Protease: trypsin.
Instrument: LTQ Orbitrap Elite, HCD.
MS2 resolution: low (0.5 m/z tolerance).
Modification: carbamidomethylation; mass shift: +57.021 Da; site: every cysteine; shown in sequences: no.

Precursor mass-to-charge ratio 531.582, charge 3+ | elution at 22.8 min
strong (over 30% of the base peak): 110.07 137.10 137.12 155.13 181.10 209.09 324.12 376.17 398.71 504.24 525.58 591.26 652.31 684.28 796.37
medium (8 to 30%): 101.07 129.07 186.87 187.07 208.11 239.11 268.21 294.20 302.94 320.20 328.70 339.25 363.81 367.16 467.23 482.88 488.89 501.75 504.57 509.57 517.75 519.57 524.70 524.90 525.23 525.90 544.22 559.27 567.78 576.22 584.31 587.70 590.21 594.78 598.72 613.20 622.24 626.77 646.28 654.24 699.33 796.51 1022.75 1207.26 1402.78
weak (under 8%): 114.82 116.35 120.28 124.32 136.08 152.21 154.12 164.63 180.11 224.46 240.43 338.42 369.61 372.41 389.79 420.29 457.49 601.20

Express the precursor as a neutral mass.
1591.724 Da, calculated as (m/z − 1.00728) × 3.

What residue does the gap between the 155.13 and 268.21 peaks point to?
They sit 113.08 apart, and that matches leucine or isoleucine (L/I) (residue mass 113.08).

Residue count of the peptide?
14 residues in total.

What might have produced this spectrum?
QPDAM[Oxidation]THPDGMQIK[Label:13C(6)15N(2)]
Confidence: 99%

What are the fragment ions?
a1 at 101.07 | immonium H at 110.07 | y1-H2O at 137.12 | y1 at 155.13 | b2-H2O at 208.11 | b2-NH3 at 209.09 | y2 at 268.21 | b3-NH3 at 324.12 | y7-H2O++ at 389.79 | y7++ at 398.71 | y8++ at 467.23 | y13+++ at 488.89 | y9++ at 517.75 | b10-H2O++ at 524.70 | precursor-H2O+++ at 525.58 | b5 at 559.27 | y5 at 584.31 | b11-H2O++ at 590.21 | y10++ at 591.26 | y11++ at 626.77 | b12-H2O++ at 654.24 | y12++ at 684.28 | y6 at 699.33 | y7 at 796.37